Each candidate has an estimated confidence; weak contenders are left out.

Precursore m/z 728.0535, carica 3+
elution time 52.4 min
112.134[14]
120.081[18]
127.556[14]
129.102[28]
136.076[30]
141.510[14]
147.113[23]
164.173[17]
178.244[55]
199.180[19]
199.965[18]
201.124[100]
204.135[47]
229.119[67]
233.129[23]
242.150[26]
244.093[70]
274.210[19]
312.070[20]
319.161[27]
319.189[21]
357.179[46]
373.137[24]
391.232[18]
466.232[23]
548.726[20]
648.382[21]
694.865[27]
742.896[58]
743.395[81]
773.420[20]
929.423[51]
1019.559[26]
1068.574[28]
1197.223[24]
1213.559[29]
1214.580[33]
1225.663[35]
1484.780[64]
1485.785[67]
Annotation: 147.113 [y(1) +K] | 204.135 [y(2) +G] | 319.161 [y(3) +D] | 466.232 [y(4) +F] | 1068.574 [y(9)] | 1484.780 [y(13)] | 742.896 [y(13) 2+] | 229.119 [b(2) +VE] | 129.102 [y(1)-H2O] | 201.124 [a(2)] | 357.179 [int(DQI)] | 373.137 [int(EDQ)] | 120.081 [F immonium] | 136.076 [Y immonium] | 743.395 [y(13) 2+ M+1] | 1485.785 [y(13) M+1]
Ranking:
1. VEDQILPYGVDKLFVFDGK [90%]
Formula: C103H156N22O30
Calculated monoisotopic mass: 2181.1358 Da
Mass error: +1.3 ppm
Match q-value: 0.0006
Residues whose order the peaks leave open: V1-E2, D3-L6, P7-V10, D11-V15

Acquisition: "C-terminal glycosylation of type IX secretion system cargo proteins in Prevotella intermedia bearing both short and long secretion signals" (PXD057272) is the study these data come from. The sample is from Prevotella intermedia ATCC 25611 = DSM 20706. Experimental condition: strain: ATCC 25611; medium: brain-heart infusion and tryptic soy broth with hemin, vitamin K and cysteine; time: 24 h growth. Protease for the digest: trypsin. Instrument: Orbitrap Fusion Lumos.